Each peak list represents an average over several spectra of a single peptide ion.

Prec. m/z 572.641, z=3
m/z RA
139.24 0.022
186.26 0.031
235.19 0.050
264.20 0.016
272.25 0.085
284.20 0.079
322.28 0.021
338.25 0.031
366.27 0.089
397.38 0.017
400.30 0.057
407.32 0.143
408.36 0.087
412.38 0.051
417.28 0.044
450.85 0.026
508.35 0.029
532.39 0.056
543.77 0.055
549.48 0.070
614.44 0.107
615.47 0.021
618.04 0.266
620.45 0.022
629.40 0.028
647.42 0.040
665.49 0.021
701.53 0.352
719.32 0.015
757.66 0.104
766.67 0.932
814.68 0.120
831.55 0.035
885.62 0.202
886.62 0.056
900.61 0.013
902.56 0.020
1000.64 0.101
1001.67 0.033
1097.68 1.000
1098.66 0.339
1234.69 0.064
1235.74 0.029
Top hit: SPPTVHPDALSTLQPR (99%)
Molecular formula: C75H122N22O24; Calculated monoisotopic mass: 1714.9002 Da; Order taken from the database: S1-P2, P3-V5, T12-L13, P15-R16
Fragment assignments: y10 1097.68; y14 2+ 766.67; y6 701.53; y10 iso1 1098.66; y11 2+ 618.04; y8 885.62; b8-H2O 2+ 407.32; y7 814.68; y5 614.44; y14-H2O 2+ 757.66; y9 1000.64; b4-NH3 366.27; y2 272.25; y10 2+ 549.48; y11 1234.69; y3 400.30; y8 iso1 886.62; y11 3+ 412.38; b8 831.55; y9 iso1 1001.67; y11 iso1 1235.74; b10 2+ 508.35; y5 iso1 615.47; b9 902.56; b3-H2O 264.20

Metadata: The biological source of the sample is Zea mays. Fragmented by HCD. The fragment scans are low resolution (about ±0.5 m/z).